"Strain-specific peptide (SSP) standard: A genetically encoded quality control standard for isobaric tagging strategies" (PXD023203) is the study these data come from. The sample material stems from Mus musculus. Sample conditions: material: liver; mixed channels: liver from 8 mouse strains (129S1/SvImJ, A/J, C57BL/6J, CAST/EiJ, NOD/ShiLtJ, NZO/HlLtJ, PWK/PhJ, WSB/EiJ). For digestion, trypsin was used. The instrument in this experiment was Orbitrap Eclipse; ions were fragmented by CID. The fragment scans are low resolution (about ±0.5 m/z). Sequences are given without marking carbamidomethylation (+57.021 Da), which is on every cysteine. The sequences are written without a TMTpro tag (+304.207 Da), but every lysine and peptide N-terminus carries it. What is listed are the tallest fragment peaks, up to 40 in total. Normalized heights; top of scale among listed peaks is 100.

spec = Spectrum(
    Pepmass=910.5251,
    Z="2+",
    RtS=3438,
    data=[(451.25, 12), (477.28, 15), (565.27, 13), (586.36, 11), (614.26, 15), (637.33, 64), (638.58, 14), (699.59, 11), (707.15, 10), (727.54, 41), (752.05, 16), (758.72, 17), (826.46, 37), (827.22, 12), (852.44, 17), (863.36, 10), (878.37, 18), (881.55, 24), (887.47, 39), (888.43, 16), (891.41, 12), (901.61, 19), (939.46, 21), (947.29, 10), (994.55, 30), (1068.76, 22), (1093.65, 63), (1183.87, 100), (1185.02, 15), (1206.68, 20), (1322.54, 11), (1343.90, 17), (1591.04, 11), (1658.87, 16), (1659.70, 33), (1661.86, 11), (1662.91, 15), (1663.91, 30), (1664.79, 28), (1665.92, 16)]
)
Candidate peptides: {"TAHIVLEDGT(+27.99)K": "good, 90%"}
Modifications: formylation on T10 | Formula: C68[13C]14H136N16[15N]4O25 | Calculated monoisotopic mass: 1819.0337 Da | Protein: Carbamoyl-phosphate synthase [ammonia], mitochondrial (Cps1, Q8C196) | Measured neutral mass: 1819.036 Da
Ion assignments: 451.25 y(1)+ | 637.33 y(3)+ | 881.55 y(5)+ | 994.55 y(6)+ | 1093.65 y(7)+ | 1206.68 y(8)+ | 1343.90 y(9)+ | 477.28 b(2)+ | 614.26 b(3)+ | 727.54 b(4)+ | 826.46 b(5)+ | 939.46 b(6)+ | 1068.76 b(7)+ | 1183.87 b(8)+ | 863.36 y(5)-H2O+ | 586.36 a(3)+ | 901.61 p-H2O++ | 1185.02 b(8)+ isotope